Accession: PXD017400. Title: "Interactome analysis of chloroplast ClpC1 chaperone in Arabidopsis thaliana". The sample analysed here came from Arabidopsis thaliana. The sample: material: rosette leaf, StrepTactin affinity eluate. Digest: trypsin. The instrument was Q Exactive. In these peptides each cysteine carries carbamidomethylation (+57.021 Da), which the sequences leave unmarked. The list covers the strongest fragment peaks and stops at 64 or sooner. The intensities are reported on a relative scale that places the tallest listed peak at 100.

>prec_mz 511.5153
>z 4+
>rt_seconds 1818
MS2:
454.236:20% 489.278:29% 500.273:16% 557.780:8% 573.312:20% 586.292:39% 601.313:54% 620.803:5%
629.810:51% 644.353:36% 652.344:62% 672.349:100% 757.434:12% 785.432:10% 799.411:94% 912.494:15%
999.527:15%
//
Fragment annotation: 489.278 is y4, 652.344 is y5, 799.411 is y6, 912.494 is y7, 999.527 is y8, 500.273 is y8^2, 557.780 is y9^2, 586.292 is y10^2, 629.810 is y11^2, 454.236 is b4, 601.313 is b5, 672.349 is b6, 785.432 is b7, 620.803 is y11-H2O^2, 573.312 is a5, 644.353 is a6, 757.434 is a7
Proposed sequence: ERPAFALSGDSLFYAKDR
Posterior probability: 0.99
Formula: C92H139N25O28
Error: +4.9 ppm
Matched intensity: 100%
Cleavages seen: 11 of 17
Precursor neutral mass: 2042.032 Da
Residues the ladder does not order: E1-A4, A15-R18